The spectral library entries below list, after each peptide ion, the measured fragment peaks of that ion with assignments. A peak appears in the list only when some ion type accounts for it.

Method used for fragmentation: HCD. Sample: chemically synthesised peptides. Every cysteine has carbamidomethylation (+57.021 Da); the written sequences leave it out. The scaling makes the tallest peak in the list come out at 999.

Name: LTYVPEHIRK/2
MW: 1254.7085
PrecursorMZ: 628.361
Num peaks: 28
129.10 259 y1-H2O+
130.09 26 y1-NH3+
136.08 261 immonium Y
147.11 65 y1+
187.14 81 a2+
197.13 50 b2-H2O+
215.14 77 b2+
235.14 68 int YV-CO
237.12 25 int TY-CO
263.14 20 int YV
265.12 54 int TY
303.21 21 y2+
360.19 381 b3-H2O+
378.20 105 b3+
390.23 223 y6++
439.76 51 y7++
449.27 33 a4+
477.27 30 b4+
521.29 29 y8++
553.36 47 y4+
571.82 44 y9++
633.35 21 int PEHIR
682.40 22 y5+
762.42 34 y6-NH3+
779.45 999 y6+
878.52 120 y7+
1041.58 143 y8+
1142.63 41 y9+
Match probability: 99%

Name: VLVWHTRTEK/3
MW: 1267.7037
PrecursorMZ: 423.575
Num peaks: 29
110.07 373 immonium H
129.10 227 y1-H2O+
130.09 115 y1-NH3+
147.11 122 y1+
159.09 640 immonium W
185.16 999 a2+
213.16 258 b2+
239.11 48 int HT
258.16 219 int VW-CO
286.16 52 int VW
296.15 46 int WH-CO
324.14 207 int WH
377.20 380 y3+
386.21 480 y6++
395.22 45 int HTR
470.24 93 y7-H2O++
470.74 315 y7-NH3++
479.25 225 y7++
488.25 51 int TRTE
528.78 53 y8++
533.30 93 y4+
616.34 92 y5-H2O+
617.33 118 y5-NH3+
634.35 641 y5+
753.40 138 y6-H2O+
754.39 136 y6-NH3+
771.41 804 y6+
939.48 37 y7-H2O+
957.49 289 y7+
Match probability: 99%

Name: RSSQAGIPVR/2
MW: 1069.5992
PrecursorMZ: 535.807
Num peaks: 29
112.09 21 immonium R-NH3
157.11 55 y1-H2O+
158.09 19 y1-NH3+
169.13 32 int PV-CO
175.12 342 y1+
197.13 38 int PV
227.11 12 b2-NH3+
257.16 17 y2-NH3+
350.69 18 b7++
354.21 233 y3-NH3+
371.24 63 y3+
399.22 16 b8++
459.24 13 b4+
526.80 196 precursor-H2O++
527.30 999 precursor-NH3++
530.27 13 b5+
541.34 29 y5+
570.26 14 b6-NH3+
587.29 52 b6+
612.38 30 y6+
672.38 102 a7+
683.35 27 b7-NH3+
700.38 223 b7+
740.44 14 y7+
827.47 42 y8+
868.50 100 a9+
879.48 15 b9-NH3+
896.50 134 b9+
914.51 93 y9+
Match probability: 99%

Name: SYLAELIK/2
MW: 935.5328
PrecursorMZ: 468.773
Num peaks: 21
130.09 10 y1-NH3+
136.08 33 immonium Y
147.11 35 y1+
157.13 11 int LA-CO
185.13 20 int LA
223.11 999 a2+
249.16 20 int YL-CO
251.10 328 b2+
260.20 39 y2+
277.15 11 int YL
314.17 45 int LAE
343.73 36 y6++
364.19 46 b3+
373.28 27 y3+
425.26 33 y7++
427.25 62 int LAEL
459.77 14 precursor-H2O++
502.32 53 y4+
573.36 350 y5+
686.44 950 y6+
849.51 27 y7+
Match probability: 99%

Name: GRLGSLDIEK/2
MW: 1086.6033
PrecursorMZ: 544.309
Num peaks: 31
102.06 21 immonium E
129.10 271 y1-H2O+
130.09 183 y1-NH3+
147.11 623 y1+
197.10 80 b2-NH3+
201.12 12 int SL
214.13 66 b2+
229.12 13 int LD
243.13 37 int IE
258.15 262 y2-H2O+
276.16 338 y2+
310.19 16 b3-NH3+
327.22 11 b3+
350.19 85 b7++
384.23 16 b4+
389.24 520 y3+
397.73 13 b8-H2O++
406.74 60 b8++
462.25 11 b9-H2O++
486.26 13 y4-H2O+
504.27 47 y4+
507.28 17 y9-NH3++
535.31 216 precursor-H2O++
584.36 79 b6+
617.35 11 y5+
699.38 999 b7+
761.41 39 y7+
812.46 401 b8+
874.49 69 y8+
913.51 62 a9+
941.51 604 b9+
Match probability: 99%

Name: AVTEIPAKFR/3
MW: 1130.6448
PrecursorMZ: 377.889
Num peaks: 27
120.08 21 immonium F
141.10 21 int PA-CO
143.12 447 a2+
169.10 25 int PA
171.11 75 b2+
173.13 15 int VT-CO
175.12 83 y1+
183.11 20 int VT-H2O
200.14 13 int AK
201.12 10 int VT
203.10 254 int TE-CO
213.09 21 int TE-H2O
231.10 533 int TE
297.19 31 int PAK
309.69 344 y5++
322.19 42 y2+
344.18 17 int TEI
366.23 51 y6++
433.25 11 y3-NH3+
444.26 22 int PAKF
450.28 69 y3+
481.28 17 y8++
521.32 129 y4+
601.35 46 y5-NH3+
618.37 999 y5+
731.46 104 y6+
860.50 23 y7+
Match probability: 99%